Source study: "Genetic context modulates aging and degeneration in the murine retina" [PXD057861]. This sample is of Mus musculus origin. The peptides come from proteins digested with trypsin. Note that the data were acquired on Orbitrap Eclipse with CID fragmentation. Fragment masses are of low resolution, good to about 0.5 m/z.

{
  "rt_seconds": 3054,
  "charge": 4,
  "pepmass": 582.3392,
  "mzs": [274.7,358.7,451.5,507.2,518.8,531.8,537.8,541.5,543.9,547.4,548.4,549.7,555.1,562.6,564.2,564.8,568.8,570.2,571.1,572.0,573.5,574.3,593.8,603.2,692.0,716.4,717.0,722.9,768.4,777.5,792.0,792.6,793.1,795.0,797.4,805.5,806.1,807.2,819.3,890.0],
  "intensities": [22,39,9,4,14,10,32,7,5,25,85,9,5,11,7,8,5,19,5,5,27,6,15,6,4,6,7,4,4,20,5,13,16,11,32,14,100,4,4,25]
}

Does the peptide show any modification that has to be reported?
Yes, this peptide carries a TMTpro tag on the N-terminus, a TMTpro tag on K1, carbamidomethylation on C7 and a TMTpro tag on K14.

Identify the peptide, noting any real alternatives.
(+304.21)-K(+304.21)VGTEVC(+57.02)NGGPAPK(+304.21) (confidence 0.99)

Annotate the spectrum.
{"806.1": "b10 2+", "548.4": "y2", "358.7": "y4 2+", "797.4": "b10-H2O 2+ or b10-NH3 2+", "890.0": "b12 2+", "274.7": "y2 2+", "777.5": "b9 2+", "562.6": "b5 2+", "451.5": "y1", "716.4": "y4", "692.0": "b7 2+", "768.4": "b9-H2O 2+"}

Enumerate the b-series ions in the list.
b5, b7, b9, b10 and b12.

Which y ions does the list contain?
y1, y2 and y4.